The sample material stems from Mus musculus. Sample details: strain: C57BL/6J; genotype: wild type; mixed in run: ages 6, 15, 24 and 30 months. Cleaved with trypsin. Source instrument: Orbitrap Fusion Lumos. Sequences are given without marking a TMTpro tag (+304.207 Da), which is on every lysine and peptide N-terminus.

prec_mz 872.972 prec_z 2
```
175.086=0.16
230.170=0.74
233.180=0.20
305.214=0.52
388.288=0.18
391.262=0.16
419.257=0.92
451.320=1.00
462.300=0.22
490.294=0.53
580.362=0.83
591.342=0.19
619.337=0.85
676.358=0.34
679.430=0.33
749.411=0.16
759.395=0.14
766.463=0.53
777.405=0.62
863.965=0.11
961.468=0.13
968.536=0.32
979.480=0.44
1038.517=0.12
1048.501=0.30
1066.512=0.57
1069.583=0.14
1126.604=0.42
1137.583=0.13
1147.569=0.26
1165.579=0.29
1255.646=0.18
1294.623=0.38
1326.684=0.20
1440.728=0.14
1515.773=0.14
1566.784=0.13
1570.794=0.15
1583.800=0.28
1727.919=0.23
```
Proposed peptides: {"NAEGTW[Oxidation]SVEK": "90%"}
Calculated mass: 1743.9289 Da; Explained intensity: 83%; Bonds covered: 9 of 9; Protein match: Methanethiol oxidase (Selenbp1, P17563); Residues: 280-289; Organism: Mus musculus; Measured neutral mass: 1743.929 Da; Order not shown by the fragments: none
Fragment matches:
| m/z | ion |
|---|---|
| 305.214 | whole tag |
| 391.262 | a1 |
| 419.257 | b1 |
| 451.320 | y1 |
| 462.300 | a2 |
| 490.294 | b2 |
| 580.362 | y2 |
| 591.342 | a3 |
| 619.337 | b3 |
| 676.358 | b4 |
| 679.430 | y3 |
| 749.411 | a5 |
| 759.395 | b5-18 |
| 766.463 | y4 |
| 777.405 | b5 |
| 863.965 | p-18(2+) |
| 961.468 | b6-18 |
| 968.536 | y5 |
| 979.480 | b6 |
| 1038.517 | a7 |
| 1048.501 | b7-18 |
| 1066.512 | b7 |
| 1069.583 | y6 |
| 1126.604 | y7 |
| 1137.583 | a8 |
| 1147.569 | b8-18 |
| 1165.579 | b8 |
| 1255.646 | y8 |
| 1294.623 | b9 |
| 1326.684 | y9 |